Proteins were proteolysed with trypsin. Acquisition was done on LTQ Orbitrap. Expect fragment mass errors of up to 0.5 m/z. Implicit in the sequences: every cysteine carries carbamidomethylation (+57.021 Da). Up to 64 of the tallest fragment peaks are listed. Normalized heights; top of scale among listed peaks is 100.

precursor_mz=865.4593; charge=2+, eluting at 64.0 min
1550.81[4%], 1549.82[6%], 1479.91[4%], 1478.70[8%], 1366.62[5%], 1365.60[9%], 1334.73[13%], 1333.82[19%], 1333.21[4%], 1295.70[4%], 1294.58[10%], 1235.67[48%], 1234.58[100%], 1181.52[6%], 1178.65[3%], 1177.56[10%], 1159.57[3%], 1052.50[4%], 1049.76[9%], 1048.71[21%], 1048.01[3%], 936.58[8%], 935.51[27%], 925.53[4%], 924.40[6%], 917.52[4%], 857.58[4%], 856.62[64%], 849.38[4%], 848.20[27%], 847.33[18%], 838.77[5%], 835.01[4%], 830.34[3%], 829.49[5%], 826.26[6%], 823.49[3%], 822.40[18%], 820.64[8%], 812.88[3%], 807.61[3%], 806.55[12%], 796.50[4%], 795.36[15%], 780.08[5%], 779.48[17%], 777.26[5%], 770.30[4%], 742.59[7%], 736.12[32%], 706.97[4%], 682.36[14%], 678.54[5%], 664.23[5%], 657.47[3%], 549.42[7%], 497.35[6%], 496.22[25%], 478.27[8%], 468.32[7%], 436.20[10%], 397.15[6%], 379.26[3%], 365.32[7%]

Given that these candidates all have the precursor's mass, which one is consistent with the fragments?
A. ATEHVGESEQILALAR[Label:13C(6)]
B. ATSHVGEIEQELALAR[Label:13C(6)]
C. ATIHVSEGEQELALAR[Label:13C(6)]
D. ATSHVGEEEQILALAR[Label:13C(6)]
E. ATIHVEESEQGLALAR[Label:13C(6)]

Final answer: B, ATSHVGEIEQELALAR[Label:13C(6)].

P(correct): 0.99
What each peak is:
365.32 → y3
379.26 → b4-H2O
397.15 → b4
436.20 → y4
478.27 → b5-H2O
496.22 → b5
497.35 → b5 M+1
549.42 → y5
664.23 → b7-H2O
678.54 → y6
682.36 → b7
736.12 → y13++
777.26 → b8-H2O
779.48 → y14++
795.36 → b8
796.50 → b8 M+1
806.55 → y7
807.61 → y7 M+1
856.62 → parent-H2O++
917.52 → y8-H2O
924.40 → b9
925.53 → b9 M+1
935.51 → y8
936.58 → y8 M+1
1048.71 → y9
1049.76 → y9 M+1
1052.50 → b10
1159.57 → y10-H2O
1177.56 → y10
1178.65 → y10 M+1
1181.52 → b11
1234.58 → y11
1235.67 → y11 M+1
1294.58 → b12
1295.70 → b12 M+1
1333.82 → y12
1334.73 → y12 M+1
1365.60 → b13
1366.62 → b13 M+1
1478.70 → b14
1549.82 → b15
1550.81 → b15 M+1